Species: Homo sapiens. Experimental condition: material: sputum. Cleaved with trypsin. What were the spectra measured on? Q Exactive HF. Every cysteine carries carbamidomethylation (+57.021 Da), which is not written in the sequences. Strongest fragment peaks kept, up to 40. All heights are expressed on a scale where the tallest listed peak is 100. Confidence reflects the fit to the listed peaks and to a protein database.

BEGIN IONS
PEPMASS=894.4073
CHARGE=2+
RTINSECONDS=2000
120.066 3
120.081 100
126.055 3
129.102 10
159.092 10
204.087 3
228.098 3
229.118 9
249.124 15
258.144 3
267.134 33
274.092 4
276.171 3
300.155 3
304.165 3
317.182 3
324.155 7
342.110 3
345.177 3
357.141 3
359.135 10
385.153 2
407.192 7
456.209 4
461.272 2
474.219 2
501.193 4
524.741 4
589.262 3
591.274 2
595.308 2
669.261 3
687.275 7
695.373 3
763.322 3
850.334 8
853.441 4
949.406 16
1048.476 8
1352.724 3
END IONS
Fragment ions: 120.066 y_1, 267.134 y_2, 359.135 b_3, 687.275 b_7, 850.334 b_8, 949.406 b_9, 1048.476 b_10, 249.124 y_2-H2O, 669.261 b_7-H2O, 229.118 internal VE, 258.144 internal TGV, 304.165 internal GVF, 345.177 internal STGV, 120.081 imm(F), 159.092 imm(W)
Ranking:
1) WGDAGAEYVVESTGVFT - highly likely, 90%
PTMs: none
Molecular formula: C81H114N18O28
Explained intensity: 72%
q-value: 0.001
Source protein: Glyceraldehyde-3-phosphate dehydrogenase (GAPDH, P04406)
Protein positions: 87-103
Species: Homo sapiens
Observed mass: 1786.800 Da